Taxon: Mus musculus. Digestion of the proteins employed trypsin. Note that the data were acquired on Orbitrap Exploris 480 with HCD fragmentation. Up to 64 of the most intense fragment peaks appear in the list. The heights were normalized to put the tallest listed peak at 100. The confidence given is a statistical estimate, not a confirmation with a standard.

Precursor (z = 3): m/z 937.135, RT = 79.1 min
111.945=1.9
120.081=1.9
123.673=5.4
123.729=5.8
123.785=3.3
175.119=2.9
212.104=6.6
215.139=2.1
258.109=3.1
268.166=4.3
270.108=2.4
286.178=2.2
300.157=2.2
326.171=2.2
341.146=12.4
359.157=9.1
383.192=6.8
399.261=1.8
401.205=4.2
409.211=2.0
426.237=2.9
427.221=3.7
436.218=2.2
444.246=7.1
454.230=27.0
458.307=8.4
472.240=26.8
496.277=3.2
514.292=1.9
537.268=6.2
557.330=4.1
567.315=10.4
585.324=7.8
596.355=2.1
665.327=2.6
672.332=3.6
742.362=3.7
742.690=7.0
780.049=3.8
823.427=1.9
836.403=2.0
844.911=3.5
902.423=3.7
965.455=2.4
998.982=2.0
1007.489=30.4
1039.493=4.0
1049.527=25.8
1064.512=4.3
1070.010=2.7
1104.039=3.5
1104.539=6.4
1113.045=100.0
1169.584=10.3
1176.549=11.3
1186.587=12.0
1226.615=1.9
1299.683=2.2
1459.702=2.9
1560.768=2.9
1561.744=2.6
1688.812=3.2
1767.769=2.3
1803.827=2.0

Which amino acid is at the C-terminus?
Arginine (R).

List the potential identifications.
ADATLIPNPLDQTC[+57.0215]IHPESYDIAVR, confident

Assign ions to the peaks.
y19²⁺ = 1113.045 | y17²⁺ = 1007.489 | b5-H2O = 454.230 | b5 = 472.240 | y9 = 1049.527 | b4-H2O = 341.146 | y10 = 1186.587 | b21²⁺ = 1176.549 | b6-H2O = 567.315 | y20²⁺ = 1169.584 | b4 = 359.157 | y4 = 458.307 | b6 = 585.324 | a5 = 444.246 | int PN = 212.104 | y19-H2O²⁺ M+1 = 1104.539 | int PNPLD = 537.268 | y18²⁺ = 1064.512 | int ATL-H2O = 268.166 | int DATL = 401.205 | a6 = 557.330 | y15²⁺ = 902.423 | y19-H2O²⁺ = 1104.039 | y14²⁺ = 844.911 | y14 = 1688.812 | b3 = 258.109 | y13 = 1560.768 | y1 = 175.119 | y12 = 1459.702 | int PNPLDQ = 665.327 | int ATL = 286.178 | int PLD = 326.171 | y11 = 1299.683 | int DIA = 300.157 | int TL = 215.139 | y15 = 1803.827 | y14-NH3²⁺ = 836.403 | y17-NH3²⁺ = 998.982 | y7 = 823.427 | int ATLI = 399.261